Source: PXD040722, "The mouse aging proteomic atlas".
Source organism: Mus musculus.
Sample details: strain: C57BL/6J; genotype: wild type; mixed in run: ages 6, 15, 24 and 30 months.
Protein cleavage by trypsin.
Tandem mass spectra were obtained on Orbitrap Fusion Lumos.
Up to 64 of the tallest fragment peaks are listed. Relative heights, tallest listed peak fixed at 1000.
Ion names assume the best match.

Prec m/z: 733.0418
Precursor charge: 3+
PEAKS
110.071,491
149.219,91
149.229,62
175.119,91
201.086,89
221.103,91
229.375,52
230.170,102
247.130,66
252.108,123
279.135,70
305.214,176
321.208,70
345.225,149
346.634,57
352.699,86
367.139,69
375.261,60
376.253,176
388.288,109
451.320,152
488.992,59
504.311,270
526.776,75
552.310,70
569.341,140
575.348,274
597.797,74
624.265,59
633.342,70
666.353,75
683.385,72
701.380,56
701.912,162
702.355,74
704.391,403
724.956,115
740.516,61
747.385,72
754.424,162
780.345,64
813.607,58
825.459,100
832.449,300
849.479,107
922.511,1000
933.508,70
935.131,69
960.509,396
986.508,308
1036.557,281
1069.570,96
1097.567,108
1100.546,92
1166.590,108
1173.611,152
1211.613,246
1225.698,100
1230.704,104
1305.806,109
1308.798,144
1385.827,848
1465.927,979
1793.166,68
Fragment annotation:
175.119  y1
633.342  y5
747.385  y6
986.508  y9
1100.546  y10
376.253  b1
504.311  b2
575.348  b3
704.391  b4
832.449  b5
960.509  b6
1097.567  b7
1211.613  b8
569.341  y5-CH4SO
683.385  y6-CH4SO
754.424  y7-CH4SO
825.459  y8-CH4SO
922.511  y9-CH4SO
1036.557  y10-CH4SO
1173.611  y11-CH4SO
597.797  b8-NH3(2+)
1069.570  a7
110.071  imm(H)
305.214  whole tag
Putative IDs:
- [TMTpro]-AQAEQQHNPAANPTM[Oxidation]IR (confidence 99%)
Formula: C85[13C]7H150N28[15N]2O30S
Error: +0.2 ppm
Intensity explained: 52%
Cleavages seen: 11 of 16
Order taken from the database: P9-A11, P13-I16